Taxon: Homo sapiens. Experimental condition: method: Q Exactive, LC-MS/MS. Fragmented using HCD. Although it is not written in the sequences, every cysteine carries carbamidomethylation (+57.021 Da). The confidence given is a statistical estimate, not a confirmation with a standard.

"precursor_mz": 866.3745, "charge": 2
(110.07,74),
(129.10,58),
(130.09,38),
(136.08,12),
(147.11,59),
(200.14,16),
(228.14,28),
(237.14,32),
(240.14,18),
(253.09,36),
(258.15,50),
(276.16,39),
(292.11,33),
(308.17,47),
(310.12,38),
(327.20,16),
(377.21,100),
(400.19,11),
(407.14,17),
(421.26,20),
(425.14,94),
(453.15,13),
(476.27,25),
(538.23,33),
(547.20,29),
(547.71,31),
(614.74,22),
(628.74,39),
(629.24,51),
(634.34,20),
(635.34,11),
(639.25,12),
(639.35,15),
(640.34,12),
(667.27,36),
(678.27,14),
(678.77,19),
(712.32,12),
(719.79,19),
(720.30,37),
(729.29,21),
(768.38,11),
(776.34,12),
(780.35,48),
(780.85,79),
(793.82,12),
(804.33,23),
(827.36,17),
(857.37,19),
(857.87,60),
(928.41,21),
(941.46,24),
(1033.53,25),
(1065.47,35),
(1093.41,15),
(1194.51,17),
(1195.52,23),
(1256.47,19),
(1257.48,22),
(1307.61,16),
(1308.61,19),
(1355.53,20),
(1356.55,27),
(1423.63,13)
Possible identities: {"GDHDLEHCQ[Deamidated]YVTEK": 0.99}
Modified residues: deamidation on Q9
Formula: C72H106N20O28S
Theoretical neutral mass: 1730.7206 Da
Intensity explained: 75%
Cleavages seen: 12 of 13
Measured neutral mass: 1730.734 Da
Stretches of unproven order: G1-D2
Peak identities:
110.07  imm(H)
129.10  y1-H2O
130.09  y1-NH3
136.08  imm(Y)
147.11  y1
253.09  int. DH
258.15  y2-H2O
276.16  y2
292.11  b3-H2O
310.12  b3
377.21  y3
407.14  b4-H2O
425.14  b4
453.15  int. CQ[Deamidated]Y
476.27  y4
538.23  b5
547.20  b9 2+
628.74  b10 2+
629.24  b10 2+ 13C
667.27  b6
678.27  b11 2+
678.77  b11 2+ 13C
719.79  b12-H2O 2+
768.38  y6
776.34  a7
780.35  y12 2+
780.85  y12 2+ 13C
804.33  b7
857.37  prec-H2O 2+
857.87  prec-NH3 2+
928.41  y7
1065.47  y8
1093.41  b9
1194.51  y9
1195.52  y9 13C
1256.47  b10
1257.48  b10 13C
1307.61  y10
1308.61  y10 13C
1355.53  b11
1356.55  b11 13C